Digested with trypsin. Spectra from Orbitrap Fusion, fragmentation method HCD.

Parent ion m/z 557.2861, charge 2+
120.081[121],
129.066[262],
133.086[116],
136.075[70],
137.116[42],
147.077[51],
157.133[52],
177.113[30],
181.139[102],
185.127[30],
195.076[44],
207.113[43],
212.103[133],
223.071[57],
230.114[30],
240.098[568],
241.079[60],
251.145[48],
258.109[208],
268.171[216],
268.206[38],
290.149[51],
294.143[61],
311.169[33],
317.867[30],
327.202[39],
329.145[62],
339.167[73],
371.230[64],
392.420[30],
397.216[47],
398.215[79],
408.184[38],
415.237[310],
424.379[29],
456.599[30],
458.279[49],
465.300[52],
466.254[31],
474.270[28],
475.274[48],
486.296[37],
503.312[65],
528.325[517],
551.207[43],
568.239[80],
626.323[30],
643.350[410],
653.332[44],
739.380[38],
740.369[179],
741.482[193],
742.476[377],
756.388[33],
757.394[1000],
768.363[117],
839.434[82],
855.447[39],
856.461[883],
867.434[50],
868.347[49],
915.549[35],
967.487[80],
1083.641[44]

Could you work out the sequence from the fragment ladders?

In neutral form, the 2+ precursor at m/z 557.2861 has a mass of 1112.558 Da.

From the C-terminus, the y series, with water plus one proton (19.018) as its origin:
y1 181.139: +162.121 = R(+6.02)
y2 268.171: +87.032 = S
y3 415.237: +147.066 = F
y4 528.325: +113.088 = L/I
y5 643.350: +115.025 = D
y6 757.394: +114.044 = N
y7 856.461: +99.067 = V
Between the last y ion and the whole peptide (MH+): 257.10 = a gap that fits A + W, or E + Q (order open)

Result: {257.10}VNDLFSR(+6.02), incomplete where a mass is shown. Each L may be isoleucine.

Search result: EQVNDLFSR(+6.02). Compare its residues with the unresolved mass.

EQ accounts for the 257.10 gap (calc. 257.101).
The whole peptide comes to 1112.556 Da, against 1112.558 measured.

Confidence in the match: confident, 99%
Fragment matches: Imm-F 120.081 | y1 181.139 | a2 230.114 | b2-H2O 240.098 | b2-NH3 241.079 | y2-NH3 251.145 | b2 258.109 | y2 268.171 | int VND 329.145 | b3-H2O 339.167 | y3-NH3 398.215 | y3 415.237 | y4 528.325 | b5-H2O 568.239 | y5-NH3 626.323 | y5 643.350 | y6-H2O 739.380 | y6-NH3 740.369 | y6 757.394 | y7-NH3 839.434 | y7 856.461 | y8-NH3 967.487